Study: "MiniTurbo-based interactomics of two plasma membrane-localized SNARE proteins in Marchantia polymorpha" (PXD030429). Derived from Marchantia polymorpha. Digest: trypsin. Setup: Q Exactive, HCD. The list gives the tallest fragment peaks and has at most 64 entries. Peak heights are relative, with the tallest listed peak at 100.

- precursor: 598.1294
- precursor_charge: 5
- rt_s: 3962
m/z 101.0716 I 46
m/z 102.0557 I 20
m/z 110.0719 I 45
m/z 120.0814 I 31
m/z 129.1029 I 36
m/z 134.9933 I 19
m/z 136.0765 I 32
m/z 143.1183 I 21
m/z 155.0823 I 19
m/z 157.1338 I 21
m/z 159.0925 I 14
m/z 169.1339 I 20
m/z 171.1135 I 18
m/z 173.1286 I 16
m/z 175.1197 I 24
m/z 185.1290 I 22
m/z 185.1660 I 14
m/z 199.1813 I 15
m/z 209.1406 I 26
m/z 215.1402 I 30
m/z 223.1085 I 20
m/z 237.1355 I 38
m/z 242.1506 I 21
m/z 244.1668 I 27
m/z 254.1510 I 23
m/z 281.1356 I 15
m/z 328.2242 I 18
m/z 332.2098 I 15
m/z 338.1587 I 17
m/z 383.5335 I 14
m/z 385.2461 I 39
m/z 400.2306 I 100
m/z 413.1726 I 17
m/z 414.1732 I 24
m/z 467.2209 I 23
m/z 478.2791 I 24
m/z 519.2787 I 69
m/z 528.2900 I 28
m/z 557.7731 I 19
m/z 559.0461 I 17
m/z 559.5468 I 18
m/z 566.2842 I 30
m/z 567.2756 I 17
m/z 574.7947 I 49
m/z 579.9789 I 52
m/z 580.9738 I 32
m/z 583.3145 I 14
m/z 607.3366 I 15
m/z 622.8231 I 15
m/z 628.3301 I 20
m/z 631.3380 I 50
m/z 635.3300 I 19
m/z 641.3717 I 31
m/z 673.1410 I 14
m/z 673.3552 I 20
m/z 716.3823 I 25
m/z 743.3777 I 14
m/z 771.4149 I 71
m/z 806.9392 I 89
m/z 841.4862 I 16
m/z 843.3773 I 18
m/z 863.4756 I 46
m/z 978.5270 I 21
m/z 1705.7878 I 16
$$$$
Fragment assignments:
* 175.1197 = y1
* 400.2306 = y3
* 528.2900 = y4
* 641.3717 = y5
* 841.4862 = y7
* 771.4149 = y13 2+
* 806.9392 = y14 2+
* 863.4756 = y15 2+
* 237.1355 = b2
* 478.2791 = b4
* 574.7947 = b10 2+
* 383.5335 = b10 3+
* 631.3380 = b11 2+
* 332.2098 = b3-H2O
* 566.2842 = b10-NH3 2+
* 622.8231 = b11-NH3 2+
* 209.1406 = a2
* 157.1338 = int LA-CO
* 185.1290 = int LA
* 242.1506 = int LQ
* 101.0716 = immonium Q
* 110.0719 = immonium H
Top candidate: HVLQQGKDNQLLAGQQHLHSILQPQR 90%
Calculated monoisotopic mass: 2985.6009 Da
Matched intensity: 46%
Backbone bonds with an ion: 11 of 25
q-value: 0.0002
Protein match: RAF-like serine/threonine-protein kinase PRAF (PRAF, A0A2R6XIK6)
Position in protein: 792-817
Order not shown by the fragments: H1-V2, L3-Q4, Q5-Q10, G14-H19, S20-I21, P24-Q25